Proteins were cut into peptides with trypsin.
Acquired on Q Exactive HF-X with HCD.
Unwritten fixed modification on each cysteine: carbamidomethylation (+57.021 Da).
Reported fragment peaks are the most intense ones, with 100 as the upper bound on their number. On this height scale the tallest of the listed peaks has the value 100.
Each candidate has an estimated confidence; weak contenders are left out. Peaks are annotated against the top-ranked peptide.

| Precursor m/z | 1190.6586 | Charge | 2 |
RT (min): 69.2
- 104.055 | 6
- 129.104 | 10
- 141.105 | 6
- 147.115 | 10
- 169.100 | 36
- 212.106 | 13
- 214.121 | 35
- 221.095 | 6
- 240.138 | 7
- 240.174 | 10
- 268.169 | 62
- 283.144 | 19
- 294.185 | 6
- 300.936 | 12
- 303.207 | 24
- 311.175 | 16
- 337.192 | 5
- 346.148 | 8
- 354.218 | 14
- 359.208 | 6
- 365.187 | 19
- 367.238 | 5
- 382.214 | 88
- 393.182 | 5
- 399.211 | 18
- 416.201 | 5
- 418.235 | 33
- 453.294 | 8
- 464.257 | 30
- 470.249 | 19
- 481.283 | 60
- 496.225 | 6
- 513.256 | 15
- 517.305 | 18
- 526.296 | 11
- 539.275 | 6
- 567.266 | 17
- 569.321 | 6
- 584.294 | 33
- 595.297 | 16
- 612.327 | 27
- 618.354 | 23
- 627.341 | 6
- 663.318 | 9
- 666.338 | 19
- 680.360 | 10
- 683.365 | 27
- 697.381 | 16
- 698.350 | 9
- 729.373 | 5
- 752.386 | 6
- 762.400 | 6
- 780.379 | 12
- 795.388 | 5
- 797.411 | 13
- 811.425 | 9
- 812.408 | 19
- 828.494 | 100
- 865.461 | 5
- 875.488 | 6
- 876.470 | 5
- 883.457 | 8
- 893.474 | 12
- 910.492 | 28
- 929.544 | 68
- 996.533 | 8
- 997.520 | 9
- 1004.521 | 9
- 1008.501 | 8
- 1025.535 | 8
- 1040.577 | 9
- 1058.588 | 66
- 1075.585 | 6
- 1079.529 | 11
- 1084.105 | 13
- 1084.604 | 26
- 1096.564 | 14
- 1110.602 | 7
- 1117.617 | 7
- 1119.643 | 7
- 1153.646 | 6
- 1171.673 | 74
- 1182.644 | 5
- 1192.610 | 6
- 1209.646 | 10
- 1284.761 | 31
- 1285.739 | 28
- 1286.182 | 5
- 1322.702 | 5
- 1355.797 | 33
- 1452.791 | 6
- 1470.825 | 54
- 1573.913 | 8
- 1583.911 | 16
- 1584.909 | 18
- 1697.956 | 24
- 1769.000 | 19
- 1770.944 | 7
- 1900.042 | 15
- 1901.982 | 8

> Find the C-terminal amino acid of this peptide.
Residue: lysine (K).

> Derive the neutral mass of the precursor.
Result 2379.303 Da; calc: (m/z − 1.00728) × 2.

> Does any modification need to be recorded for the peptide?
Nope.

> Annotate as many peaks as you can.
104.055 is imm(M); 129.104 is y1-H2O; 141.105 is internal-PA-CO; 147.115 is y1; 169.100 is internal-PA; 212.106 is internal-NP; 214.121 is b2; 268.169 is internal-PAV; 283.144 is internal-NPA; 303.207 is y3; 311.175 is b3; 354.218 is a4; 365.187 is b4-NH3; 382.214 is b4; 399.211 is internal-PAVM; 416.201 is internal-VMAN; 418.235 is y4; 464.257 is b5-NH3; 470.249 is internal-PAVMA; 481.283 is b5; 517.305 is y5; 526.296 is internal-PLTVD; 584.294 is internal-PAVMAN; 595.297 is b6-NH3; 612.327 is b6; 618.354 is y6; 666.338 is b7-NH3; 683.365 is b7; 780.379 is b8-NH3; 797.411 is b8; 828.494 is y8; 893.474 is b9-NH3; 910.492 is b9; 929.544 is y9; 1008.501 is b10-NH3; 1040.577 is y10-H2O; 1058.588 is y10; 1075.585 is y21-NH3^2+; 1079.529 is b11-NH3; 1084.105 is y21^2+; 1084.604 is y21^2+ 13C; 1096.564 is b11; 1171.673 is y11; 1192.610 is b12-NH3; 1209.646 is b12; 1284.761 is y12; 1355.797 is y13; 1470.825 is y14; 1583.911 is y15; 1584.909 is y15 13C; 1697.956 is y16; 1769.000 is y17; 1900.042 is y18

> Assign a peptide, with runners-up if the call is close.
VNPAVMANLDALLETPLTVDGVK [0.95]

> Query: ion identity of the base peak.
Ion y8 is the peak at m/z 828.494: the last 8 residues (PLTVDGVK), charge 1+.